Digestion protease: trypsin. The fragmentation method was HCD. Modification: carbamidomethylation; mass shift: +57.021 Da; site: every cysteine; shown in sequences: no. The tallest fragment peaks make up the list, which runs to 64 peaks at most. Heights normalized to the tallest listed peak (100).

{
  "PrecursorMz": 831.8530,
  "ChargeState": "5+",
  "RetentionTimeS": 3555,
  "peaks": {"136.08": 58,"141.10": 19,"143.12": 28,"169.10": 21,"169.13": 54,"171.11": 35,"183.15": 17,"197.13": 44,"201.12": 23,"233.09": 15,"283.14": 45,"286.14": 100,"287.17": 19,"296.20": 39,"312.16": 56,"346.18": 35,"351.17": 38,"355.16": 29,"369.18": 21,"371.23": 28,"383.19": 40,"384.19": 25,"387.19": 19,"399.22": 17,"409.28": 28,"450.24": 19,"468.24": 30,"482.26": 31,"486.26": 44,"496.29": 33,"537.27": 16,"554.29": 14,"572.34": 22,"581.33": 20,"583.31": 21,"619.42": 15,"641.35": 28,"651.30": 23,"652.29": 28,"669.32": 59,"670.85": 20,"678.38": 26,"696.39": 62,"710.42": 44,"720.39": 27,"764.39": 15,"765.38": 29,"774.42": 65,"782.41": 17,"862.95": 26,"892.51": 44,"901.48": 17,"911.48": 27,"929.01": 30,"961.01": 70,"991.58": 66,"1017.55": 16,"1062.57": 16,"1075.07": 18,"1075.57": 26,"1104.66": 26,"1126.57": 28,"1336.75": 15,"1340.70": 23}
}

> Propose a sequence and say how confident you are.
VADLSPIPVVLYSVPANTGLDLPVDAVVTLSQHPNIVGM[Oxidation]K, probability 99%

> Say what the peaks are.
136.08 (immonium Y) | 141.10 (int. PA-CO) | 143.12 (a2) | 169.10 (int. PA) | 169.13 (int. PV-CO) | 171.11 (b2) | 197.13 (int. PV) | 201.12 (int. LS) | 283.14 (int. PAN) | 286.14 (b3) | 287.17 (y3-CH4SO) | 296.20 (int. PVV) | 312.16 (int. PVD) | 351.17 (y3) | 371.23 (a4) | 383.19 (int. PVDA) | 384.19 (int. PANT) | 387.19 (int. ADLS) | 399.22 (b4) | 409.28 (int. IPVV) | 450.24 (y4) | 468.24 (b5-H2O) | 482.26 (int. PVDAV) | 486.26 (b5) | 554.29 (int. PANTGL) | 572.34 (int. PVVLY) | 581.33 (int. PVDAVV) | 583.31 (b6) | 619.42 (int. PIPVVL) | 670.85 (y12++) | 678.38 (b7-H2O) | 696.39 (b7) | 710.42 (y7-CH4SO) | 720.39 (y13++) | 774.42 (y7) | 862.95 (y16++) | 892.51 (b9) | 901.48 (y26+++) | 911.48 (y8) | 929.01 (y18-CH4SO++) | 961.01 (y18++) | 991.58 (b10) | 1017.55 (y19++) | 1062.57 (y10-CH4SO) | 1075.07 (y20++) | 1075.57 (y20++ iso1) | 1104.66 (b11) | 1126.57 (y10) | 1336.75 (b13-H2O) | 1340.70 (y12)

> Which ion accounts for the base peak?
That peak, m/z 286.14, is b3: the first 3 residues (VAD), charge 1+.

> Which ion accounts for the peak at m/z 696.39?
Peak m/z 696.39 -> b7: the first 7 residues (VADLSPI), charge 1+.